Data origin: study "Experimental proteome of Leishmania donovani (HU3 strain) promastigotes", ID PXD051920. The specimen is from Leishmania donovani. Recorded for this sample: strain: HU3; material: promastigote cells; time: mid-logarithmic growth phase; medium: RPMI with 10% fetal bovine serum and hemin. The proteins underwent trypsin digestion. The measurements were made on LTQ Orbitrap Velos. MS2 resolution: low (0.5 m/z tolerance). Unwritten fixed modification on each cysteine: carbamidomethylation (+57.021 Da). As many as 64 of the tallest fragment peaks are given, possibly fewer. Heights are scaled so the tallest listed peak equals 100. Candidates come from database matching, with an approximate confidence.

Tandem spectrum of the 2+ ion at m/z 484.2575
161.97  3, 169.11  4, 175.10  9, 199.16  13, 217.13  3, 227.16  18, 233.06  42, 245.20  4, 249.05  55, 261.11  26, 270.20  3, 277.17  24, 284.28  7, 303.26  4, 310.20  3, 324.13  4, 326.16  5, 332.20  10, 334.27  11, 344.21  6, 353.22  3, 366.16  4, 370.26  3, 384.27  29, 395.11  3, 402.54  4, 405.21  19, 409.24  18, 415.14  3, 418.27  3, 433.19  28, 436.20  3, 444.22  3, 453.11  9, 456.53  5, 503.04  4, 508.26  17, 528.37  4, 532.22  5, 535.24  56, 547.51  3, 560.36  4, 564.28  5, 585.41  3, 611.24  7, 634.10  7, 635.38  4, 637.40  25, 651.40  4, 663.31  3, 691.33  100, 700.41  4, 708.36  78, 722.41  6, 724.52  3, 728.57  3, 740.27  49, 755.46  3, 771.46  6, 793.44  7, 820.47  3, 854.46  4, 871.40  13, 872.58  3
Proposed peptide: LYGVTMQR (secure)
Modifications: none; Molecular formula: C42H70N12O12S; Calculated mass: 966.4957 Da; Explained intensity: 39%; Bonds covered: 6 of 7; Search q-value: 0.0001; Observed mass: 966.500 Da
What each peak is:
691.33 → y6
535.24 → y4
249.05 → a2
433.19 → b4
277.17 → b2
405.21 → a4
334.27 → b3
175.10 → y1
793.44 → b7
854.46 → y7
303.26 → y2
415.14 → b4-H2O